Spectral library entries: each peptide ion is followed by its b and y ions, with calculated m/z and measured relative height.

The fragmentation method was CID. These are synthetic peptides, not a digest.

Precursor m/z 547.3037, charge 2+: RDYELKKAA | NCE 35
272.135 7 b2
289.187 17 y3
417.282 4 y4
435.199 1 b3
467.261 83 b7^2
469.253 2 y8^2
502.780 100 b8^2
530.366 10 y5
564.241 19 b4
677.325 17 b5
805.420 61 b6
822.472 3 y7
933.515 2 b7
937.499 2 y8

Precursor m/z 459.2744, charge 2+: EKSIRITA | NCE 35
191.103 11 y2
230.648 3 y4^2
258.145 12 b2
304.187 2 y3
307.685 1 b5^2
330.706 3 y6^2
345.177 3 b3
364.227 3 b6^2
394.753 97 y7^2
414.751 42 b7^2
573.372 14 y5
614.362 2 b5
660.404 100 y6
727.446 7 b6
788.499 2 y7
828.494 5 b7

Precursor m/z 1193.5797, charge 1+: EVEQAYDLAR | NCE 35
358.161 1 b3
359.240 91 y3
474.267 16 y4
486.219 4 b4
557.257 9 b5
637.330 7 y5
708.367 15 y6
720.320 8 b6
835.347 8 b7
836.426 100 y7
948.431 11 b8
965.469 9 y8
1019.468 8 b9
1064.537 99 y9

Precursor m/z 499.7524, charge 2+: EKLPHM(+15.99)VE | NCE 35
148.060 3 y1
247.129 23 y2
258.145 3 b2
303.174 4 b5^2
371.229 49 b3
376.692 37 b6^2
394.164 25 y3
426.226 100 b7^2
435.231 8 y7^2
468.282 32 b4
531.223 9 y4
605.341 20 b5
628.276 65 y5
741.360 13 y6
752.376 20 b6
851.444 5 b7

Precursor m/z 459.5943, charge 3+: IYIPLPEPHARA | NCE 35
276.156 1 y5^2
277.155 24 b2
389.204 8 y7^2
390.239 17 b3
445.746 4 y8^2
494.272 100 y9^2
551.305 28 y5
632.346 4 y11^2
644.364 1 b11^2
777.400 4 y7

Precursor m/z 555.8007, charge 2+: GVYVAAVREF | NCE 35
166.086 10 y1
295.129 38 y2
311.171 1 y5^2
320.160 32 b3
408.740 13 b8^2
419.229 40 b4
451.230 87 y3
473.261 17 b9^2
477.756 41 y8^2
490.266 57 b5
527.290 12 y9^2
550.298 42 y4
561.303 7 b6
621.336 73 y5
660.372 53 b7
692.373 82 y6
791.441 24 y7
816.473 100 b8
945.515 44 b9
954.504 10 y8